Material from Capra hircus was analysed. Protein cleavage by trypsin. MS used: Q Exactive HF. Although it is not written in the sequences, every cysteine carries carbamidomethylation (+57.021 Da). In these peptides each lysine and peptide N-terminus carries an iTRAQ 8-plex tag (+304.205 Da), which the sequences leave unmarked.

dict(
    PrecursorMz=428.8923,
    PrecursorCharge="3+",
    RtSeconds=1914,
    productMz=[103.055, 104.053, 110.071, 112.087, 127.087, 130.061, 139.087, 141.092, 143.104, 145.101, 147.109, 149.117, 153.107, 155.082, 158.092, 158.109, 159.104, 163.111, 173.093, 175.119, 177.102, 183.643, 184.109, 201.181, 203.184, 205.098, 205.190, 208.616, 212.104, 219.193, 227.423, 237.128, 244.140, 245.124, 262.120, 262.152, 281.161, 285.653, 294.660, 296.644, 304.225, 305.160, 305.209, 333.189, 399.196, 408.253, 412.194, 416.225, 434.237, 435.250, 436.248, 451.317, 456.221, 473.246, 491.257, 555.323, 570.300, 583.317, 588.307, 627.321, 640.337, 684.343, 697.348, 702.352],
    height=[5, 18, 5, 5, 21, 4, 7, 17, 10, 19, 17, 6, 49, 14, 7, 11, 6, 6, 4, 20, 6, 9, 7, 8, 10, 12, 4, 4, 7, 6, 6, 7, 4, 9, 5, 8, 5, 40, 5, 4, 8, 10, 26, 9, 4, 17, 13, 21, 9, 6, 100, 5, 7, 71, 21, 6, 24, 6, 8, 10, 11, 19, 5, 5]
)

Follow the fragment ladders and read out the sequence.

Precursor m/z 428.8923, charge 3+, neutral mass 1283.655 Da.

y series, C-terminal residue first, counted from water plus a proton (19.018):
y1 175.119: +156.101 = R
y2 262.152: +87.033 = S
y3 333.189: +71.037 = A
y4 434.237: +101.048 = T
y5 491.257: +57.020 = G
y6 588.307: +97.050 = P
y 702.352: +114.045 = a gap consistent with N, or G + G
Subtracting the last y ion from MH+: 582.31 = a mass that would fit D + Y, or F + M, after taking off the terminal +304.21

Start at 1.007 (a proton) and follow the b series from the N-terminus:
b1 436.248: +435.241 = M with the terminal +304.21
b2 583.317: +147.069 = F
b3 640.337: +57.020 = G

Given the precursor mass, the b ion at 640.337 and the y ion at 588.307 break bonds that are 57.03 apart: G

Matched peptide: MFGGPGTASR. Calculated mass: 1283.660 Da.

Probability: 99%
Peaks accounted for:
  104.053 imm. M
  112.087 imm. R-NH3
  127.087 GP-CO internal
  155.082 GP internal
  158.092 y_1-NH3
  173.093 TA internal
  175.119 y_1
  177.102 FG-CO internal
  205.098 FG internal
  208.616 y_4-H2O 2+
  212.104 GGP internal
  237.128 y_5-H2O 2+
  244.140 y_2-H2O
  245.124 y_2-NH3
  262.120 FGG internal
  262.152 y_2
  285.653 y_6-H2O 2+
  294.660 y_6 2+
  333.189 y_3
  408.253 a_1
  416.225 y_4-H2O
  434.237 y_4
  436.248 b_1
  473.246 y_5-H2O
  491.257 y_5
  555.323 a_2
  570.300 y_6-H2O
  583.317 b_2
  588.307 y_6
  627.321 y_7-H2O
  640.337 b_3
  684.343 y_8-H2O
  702.352 y_8